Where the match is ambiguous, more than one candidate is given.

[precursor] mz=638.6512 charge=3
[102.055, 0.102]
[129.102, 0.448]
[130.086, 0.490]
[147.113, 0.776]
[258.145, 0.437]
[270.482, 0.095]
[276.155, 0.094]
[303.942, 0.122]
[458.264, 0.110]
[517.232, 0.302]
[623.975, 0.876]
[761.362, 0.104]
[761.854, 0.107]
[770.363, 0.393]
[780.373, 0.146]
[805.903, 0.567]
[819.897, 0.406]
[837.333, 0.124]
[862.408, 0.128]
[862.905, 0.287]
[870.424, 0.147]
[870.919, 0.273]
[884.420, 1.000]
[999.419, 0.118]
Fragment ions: 147.113 is y1 +K, 276.155 is y2 +E, 458.264 is y8++, 780.373 is y13++, 999.419 is b8, 770.363 is b13++, 819.897 is b14++ +V, 884.420 is b15++ +E, 129.102 is y1-H2O, 130.086 is y1-NH3, 258.145 is y2-H2O, 761.362 is b13-H2O++, 761.854 is b13-NH3++, 102.055 is immonium E
First choice: TPRPEC(+57.02)EESRPLSVEK - fairly confident
Molecular formula: C79H132N24O29S; Precursor error: +0.3 ppm; Share of listed intensity explained: 62%; Cleavages seen: 5 of 15; Protein: 3'-5' exoribonuclease 1 (Eri1, Q7TMF2); Taxon: Mus musculus; Neutral mass: 1912.932 Da; Residues whose order the peaks leave open: T1-R3, P4-E8, S9-S13

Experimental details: Origin (species): Mus musculus. Conditions of this sample: strain: mHippoE-2; material: hippocampal cell line lysate; extract: RNA pulldown, streptavidin-agarose, biotin elution. The peptides come from proteins digested with trypsin. What were the spectra measured on? Q Exactive HF.